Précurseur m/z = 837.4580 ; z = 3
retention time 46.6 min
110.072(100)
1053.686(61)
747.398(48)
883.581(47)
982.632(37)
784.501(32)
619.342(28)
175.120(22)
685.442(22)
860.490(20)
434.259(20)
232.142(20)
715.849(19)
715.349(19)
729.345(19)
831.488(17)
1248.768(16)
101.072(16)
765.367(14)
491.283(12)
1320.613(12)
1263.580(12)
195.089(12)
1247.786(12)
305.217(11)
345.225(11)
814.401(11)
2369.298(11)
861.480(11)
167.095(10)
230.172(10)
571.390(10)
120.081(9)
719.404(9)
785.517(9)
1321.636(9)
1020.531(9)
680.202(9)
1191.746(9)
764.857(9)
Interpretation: (+304.21)-EGQQLC(+57.02)QDGHAVVVNILIGR
Match confidence: almost certain
Alternative assignments: nothing close
Mods: a TMTpro tag on the N-terminus and carbamidomethylation on C6
Chemical formula: C101[13C]7H181N31[15N]2O33S
Mass error: +5.0 ppm
Intensity explained: 80%
Bonds covered: 17 of 19
Source protein: 2-hydroxyacyl-CoA lyase 2 (Ilvbl, Q8BU33)
Taxon: Mus musculus
Neutral mass: 2509.352 Da
Residues the ladder does not order: Q7-D8
Ion assignments:
101.072	Q immonium
110.072	H immonium
167.095	internal GH-28
175.120	y1
195.089	internal GH
232.142	y2
305.217	tag ion
345.225	y3
434.259	b1
491.283	b2
571.390	y5
619.342	b3
685.442	y6
719.404	a4
729.345	b10(2+)
747.398	b4
764.857	b11(2+)
784.501	y7
814.401	b12(2+)
860.490	b5
883.581	y8
982.632	y9
1020.531	b6
1053.686	y10
1247.786	y12
1263.580	b8
1320.613	b9

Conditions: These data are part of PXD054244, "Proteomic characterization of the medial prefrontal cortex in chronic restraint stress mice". organism=Mus musculus. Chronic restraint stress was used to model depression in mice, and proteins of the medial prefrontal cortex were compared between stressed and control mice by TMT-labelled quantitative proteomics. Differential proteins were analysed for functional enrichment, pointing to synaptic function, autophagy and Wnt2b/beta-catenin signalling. Recorded for this sample: material: medial prefrontal cortex. The protein sample was treated with trypsin for digestion. Recorded on Orbitrap Fusion Lumos.